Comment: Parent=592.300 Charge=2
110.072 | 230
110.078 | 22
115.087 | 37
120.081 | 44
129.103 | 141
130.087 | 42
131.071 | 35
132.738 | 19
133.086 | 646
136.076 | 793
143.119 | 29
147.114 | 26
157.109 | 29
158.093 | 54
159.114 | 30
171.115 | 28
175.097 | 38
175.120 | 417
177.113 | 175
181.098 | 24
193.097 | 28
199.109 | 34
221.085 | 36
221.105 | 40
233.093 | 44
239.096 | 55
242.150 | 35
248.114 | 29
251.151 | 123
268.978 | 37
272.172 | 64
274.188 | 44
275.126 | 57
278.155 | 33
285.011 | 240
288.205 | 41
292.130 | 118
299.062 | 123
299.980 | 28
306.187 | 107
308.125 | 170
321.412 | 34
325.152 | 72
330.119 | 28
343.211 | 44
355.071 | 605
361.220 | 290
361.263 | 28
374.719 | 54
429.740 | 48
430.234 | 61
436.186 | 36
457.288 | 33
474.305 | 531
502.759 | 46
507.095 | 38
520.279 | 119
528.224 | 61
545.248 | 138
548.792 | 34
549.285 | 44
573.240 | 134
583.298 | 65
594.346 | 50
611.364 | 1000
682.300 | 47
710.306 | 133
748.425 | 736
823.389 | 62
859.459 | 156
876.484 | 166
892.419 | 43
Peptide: SGYQHHLSVR
P(correct): 0.90
Modified residues: none; Monoisotopic mass: 1182.5894 Da; Matched intensity: 65%; Bonds covered: 9 of 9; Organism: Homo sapiens
Annotation: 611.364 y5, 136.076 imm(Y), 748.425 y6, 474.305 y4, 175.120 y1, 361.220 y3, 110.072 imm(H), 308.125 b3, 876.484 y7, 859.459 y7-NH3, 545.248 a5, 573.240 b5, 710.306 b6, 251.151 internal-HL, 520.279 y8++, 292.130 internal-YQ, 306.187 y5++, 583.298 prec-H2O++, 823.389 b7, 430.234 y7-NH3++, 275.126 internal-HH, 158.093 y1-NH3, 374.719 y6++, 594.346 y5-NH3, 429.740 y7-H2O++, 343.211 y3-H2O, 274.188 y2, 892.419 b8-H2O, 436.186 b4, 548.792 y9++, 157.109 y1-H2O

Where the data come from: Organism of origin: Homo sapiens. Ions fragmented via HCD.